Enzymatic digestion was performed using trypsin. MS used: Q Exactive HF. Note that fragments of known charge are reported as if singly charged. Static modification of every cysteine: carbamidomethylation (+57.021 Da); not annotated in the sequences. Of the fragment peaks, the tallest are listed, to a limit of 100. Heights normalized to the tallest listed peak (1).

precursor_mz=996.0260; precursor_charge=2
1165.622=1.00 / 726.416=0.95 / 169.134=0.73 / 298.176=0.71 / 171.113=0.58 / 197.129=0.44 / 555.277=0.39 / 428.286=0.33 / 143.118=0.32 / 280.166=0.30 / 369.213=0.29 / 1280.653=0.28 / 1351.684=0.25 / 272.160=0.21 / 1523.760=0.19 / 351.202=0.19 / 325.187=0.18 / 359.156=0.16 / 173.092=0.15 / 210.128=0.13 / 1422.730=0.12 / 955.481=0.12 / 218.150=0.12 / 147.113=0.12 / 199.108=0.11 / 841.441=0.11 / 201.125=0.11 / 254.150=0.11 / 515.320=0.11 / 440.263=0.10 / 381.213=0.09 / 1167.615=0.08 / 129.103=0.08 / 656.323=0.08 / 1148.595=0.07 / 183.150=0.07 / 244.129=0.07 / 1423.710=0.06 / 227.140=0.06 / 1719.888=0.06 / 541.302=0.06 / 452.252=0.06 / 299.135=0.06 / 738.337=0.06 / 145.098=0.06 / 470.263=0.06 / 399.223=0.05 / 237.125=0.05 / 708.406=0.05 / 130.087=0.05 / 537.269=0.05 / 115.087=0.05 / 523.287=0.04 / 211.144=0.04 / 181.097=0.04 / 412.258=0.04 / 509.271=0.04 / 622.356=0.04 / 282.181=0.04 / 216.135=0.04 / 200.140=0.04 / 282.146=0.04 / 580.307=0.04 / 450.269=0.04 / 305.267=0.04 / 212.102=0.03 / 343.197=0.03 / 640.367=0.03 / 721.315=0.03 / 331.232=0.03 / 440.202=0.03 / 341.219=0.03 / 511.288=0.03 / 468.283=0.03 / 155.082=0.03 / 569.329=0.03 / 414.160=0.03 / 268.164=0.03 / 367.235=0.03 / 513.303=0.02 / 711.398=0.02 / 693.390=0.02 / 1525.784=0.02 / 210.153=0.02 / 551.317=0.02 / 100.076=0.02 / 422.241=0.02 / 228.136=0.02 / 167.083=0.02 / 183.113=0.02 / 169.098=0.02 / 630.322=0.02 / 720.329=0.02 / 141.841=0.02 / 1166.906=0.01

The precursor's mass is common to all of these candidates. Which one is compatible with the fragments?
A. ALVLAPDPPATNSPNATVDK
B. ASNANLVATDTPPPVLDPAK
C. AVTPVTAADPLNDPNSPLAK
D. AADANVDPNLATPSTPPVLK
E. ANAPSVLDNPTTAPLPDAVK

AVTPVTAADPLNDPNSPLAK, option C. Count the b and y ions that match: 3 for A, 2 for B, 21 for C, 1 for D and 1 for E.

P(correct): 99%
Labelled peaks: 129.103 = y1-H2O, 130.087 = y1-NH3, 143.118 = a2, 145.098 = internal TA-CO, 147.113 = y1, 155.082 = internal TA-H2O, 169.134 = internal PV-CO, 171.113 = b2, 173.092 = internal TA, 181.097 = internal TP-H2O, 183.150 = internal PL-CO, 197.129 = internal PV, 199.108 = internal TP, 200.140 = y2-H2O, 201.125 = y2-NH3, 211.144 = internal PL, 212.102 = internal PN, 218.150 = y2, 228.136 = internal LN, 244.129 = internal TAA, 254.150 = b3-H2O, 272.160 = b3, 280.166 = internal VTP-H2O, 282.181 = internal PLA, 298.176 = internal VTP, 299.135 = internal PNS, 325.187 = internal PLN, 331.232 = y3, 341.219 = a4, 343.197 = internal VTAA, 351.202 = b4-H2O, 359.156 = internal TAAD, 369.213 = b4, 399.223 = internal TPVT, 414.160 = internal DPNS, 428.286 = y4, 450.269 = b5-H2O, 468.283 = b5, 509.271 = internal PNSPL, 515.320 = y5, 537.269 = internal PLNDP, 551.317 = b6-H2O, 555.277 = internal PVTAAD, 569.329 = b6, 580.307 = internal PNSPLA, 622.356 = b7-H2O, 640.367 = b7, 693.390 = b8-H2O, 708.406 = y7-H2O, 711.398 = b8, 726.416 = y7, 841.441 = y8, 955.481 = y9, 1148.595 = y11-NH3, 1165.622 = y11, 1280.653 = y12, 1351.684 = y13, 1422.730 = y14, 1523.760 = y15, 1719.888 = y17